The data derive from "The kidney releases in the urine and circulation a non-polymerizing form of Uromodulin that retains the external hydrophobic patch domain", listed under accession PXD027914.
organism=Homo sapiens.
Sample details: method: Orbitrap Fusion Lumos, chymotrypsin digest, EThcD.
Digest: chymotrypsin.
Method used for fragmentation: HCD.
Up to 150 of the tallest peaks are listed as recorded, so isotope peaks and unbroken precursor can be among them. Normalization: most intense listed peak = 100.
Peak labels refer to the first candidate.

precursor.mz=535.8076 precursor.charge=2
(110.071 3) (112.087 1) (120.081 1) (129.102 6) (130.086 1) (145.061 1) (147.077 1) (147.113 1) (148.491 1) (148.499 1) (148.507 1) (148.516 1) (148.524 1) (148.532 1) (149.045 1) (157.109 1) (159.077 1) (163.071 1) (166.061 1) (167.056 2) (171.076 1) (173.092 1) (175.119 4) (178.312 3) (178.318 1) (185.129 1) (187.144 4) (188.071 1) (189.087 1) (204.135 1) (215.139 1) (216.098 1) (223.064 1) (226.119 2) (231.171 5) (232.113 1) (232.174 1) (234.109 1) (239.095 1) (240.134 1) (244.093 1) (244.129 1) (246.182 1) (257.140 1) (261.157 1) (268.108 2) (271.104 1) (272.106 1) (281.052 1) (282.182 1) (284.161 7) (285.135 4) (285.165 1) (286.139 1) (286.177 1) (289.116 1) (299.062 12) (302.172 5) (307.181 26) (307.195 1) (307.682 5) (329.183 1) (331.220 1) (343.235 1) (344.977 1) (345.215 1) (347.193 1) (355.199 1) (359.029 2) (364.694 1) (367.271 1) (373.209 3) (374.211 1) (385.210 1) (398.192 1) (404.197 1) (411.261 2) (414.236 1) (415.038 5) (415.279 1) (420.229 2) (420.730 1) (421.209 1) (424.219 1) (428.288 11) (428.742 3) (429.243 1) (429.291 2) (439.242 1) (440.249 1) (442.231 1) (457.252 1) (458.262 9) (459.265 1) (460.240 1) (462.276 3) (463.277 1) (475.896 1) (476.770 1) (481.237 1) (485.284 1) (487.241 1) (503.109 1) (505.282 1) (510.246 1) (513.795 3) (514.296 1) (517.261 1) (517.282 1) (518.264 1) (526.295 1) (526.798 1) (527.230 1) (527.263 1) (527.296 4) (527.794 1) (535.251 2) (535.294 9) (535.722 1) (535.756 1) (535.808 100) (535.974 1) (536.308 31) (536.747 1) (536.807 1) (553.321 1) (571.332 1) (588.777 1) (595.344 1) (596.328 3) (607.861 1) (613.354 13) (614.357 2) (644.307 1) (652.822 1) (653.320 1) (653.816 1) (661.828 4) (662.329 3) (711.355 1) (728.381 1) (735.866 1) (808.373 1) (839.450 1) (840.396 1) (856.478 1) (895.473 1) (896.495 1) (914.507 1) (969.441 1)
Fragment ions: y1+ = 175.119, y2+ = 331.220, y5+ = 613.354, y5++ = 307.181, y6+ = 728.381, y6++ = 364.694, y7+ = 856.478, y7++ = 428.742, y8++ = 485.284, b2+ = 215.139, b3+ = 343.235, b4+ = 458.262, b8+ = 896.495, y1-H2O+ = 157.109, y5-NH3+ = 596.328, y6-NH3+ = 711.355, y7-NH3+ = 839.450, y7-NH3++ = 420.229, y8-NH3++ = 476.770, a2+ = 187.144, precursor-H2O++ = 526.798, precursor-NH3++ = 527.296, precursor++ = 535.808, internal PANR = 439.242, immonium R-NH3 = 112.087, y5++ M+1 = 307.682, y7-NH3++ M+1 = 420.730, y7++ M+1 = 429.243, internal PANR M+1 = 440.249, b4+ M+1 = 459.265, precursor-NH3++ M+1 = 527.794, precursor++ M+1 = 536.308, precursor++ M+2 = 536.807, y5+ M+1 = 614.357
Peptide call: TIKDPANRR (confidence 99%)
PTMs: none
Calculated monoisotopic mass: 1069.5992 Da
Mass error: +1.3 ppm
Backbone bonds with an ion: 6 of 8
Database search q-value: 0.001
Protein match: Lysosomal alpha-glucosidase (GAA, P10253)
Protein positions: 182-190
Protein's organism: Homo sapiens
Observed mass: 1069.601 Da